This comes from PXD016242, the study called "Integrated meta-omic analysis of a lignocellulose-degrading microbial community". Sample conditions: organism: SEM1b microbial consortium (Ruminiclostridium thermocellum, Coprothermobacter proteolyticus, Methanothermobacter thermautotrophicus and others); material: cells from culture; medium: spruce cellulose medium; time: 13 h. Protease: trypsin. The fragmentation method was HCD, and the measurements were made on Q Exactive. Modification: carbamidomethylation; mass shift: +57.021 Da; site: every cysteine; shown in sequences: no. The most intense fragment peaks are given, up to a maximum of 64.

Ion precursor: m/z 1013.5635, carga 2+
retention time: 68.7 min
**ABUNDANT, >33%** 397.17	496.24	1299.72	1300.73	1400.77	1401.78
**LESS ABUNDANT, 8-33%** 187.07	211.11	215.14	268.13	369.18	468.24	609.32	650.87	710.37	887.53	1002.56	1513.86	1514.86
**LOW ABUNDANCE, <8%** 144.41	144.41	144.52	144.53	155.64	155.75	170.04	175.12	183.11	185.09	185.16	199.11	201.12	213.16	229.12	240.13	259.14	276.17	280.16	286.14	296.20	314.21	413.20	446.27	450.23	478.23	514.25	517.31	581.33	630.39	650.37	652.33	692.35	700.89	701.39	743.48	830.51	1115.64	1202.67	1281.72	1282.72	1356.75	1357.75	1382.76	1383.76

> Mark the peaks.
b4-NH3 397.17; y13 isotope 1300.73; y13 1299.72; b5-NH3 496.24; y14 isotope 1401.78; y14 1400.77; y9 887.53; b3-NH3 268.13; y15 isotope 1514.86; b7-NH3 710.37; int(IT) 215.14; int(GE) 187.07; b6-NH3 609.32; y15 1513.86; y10 1002.56; b2-NH3 211.11; y13²⁺ isotope 650.87; y4 446.27; int(VIT) 314.21; y13²⁺ 650.37; y6 630.39; y5 517.31; int(GEV) 286.14; y14²⁺ isotope 701.39; y12 1202.67; y2 276.17; y14²⁺ 700.89; int(PSLD) 413.20; y11 1115.64; y13-H2O isotope 1282.72; y1 175.12; y14-H2O isotope 1383.76; y14-H2O 1382.76; y7 743.48; y13-H2O 1281.72; int(VI-CO) 185.16; int(EV) 229.12; int(PS) 185.09; int(VI) 213.16; int(VIT-H2O) 296.20; int(SL) 201.12; int(TP) 199.11; int(SL-H2O) 183.11; y8 830.51; y2-NH3 259.14

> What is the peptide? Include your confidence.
{"INGEVITPSLDGSILAGITR": 0.99}

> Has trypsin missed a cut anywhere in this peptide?
No.

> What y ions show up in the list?
y1, y2, y4, y5, y6, y7, y8, y9, y10, y11, y12, y13, y14 and y15.

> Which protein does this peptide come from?
Branched-chain-amino-acid aminotransferase (Cthe_0856, A3DDR1, Acetivibrio thermocellus), residues 242 to 261.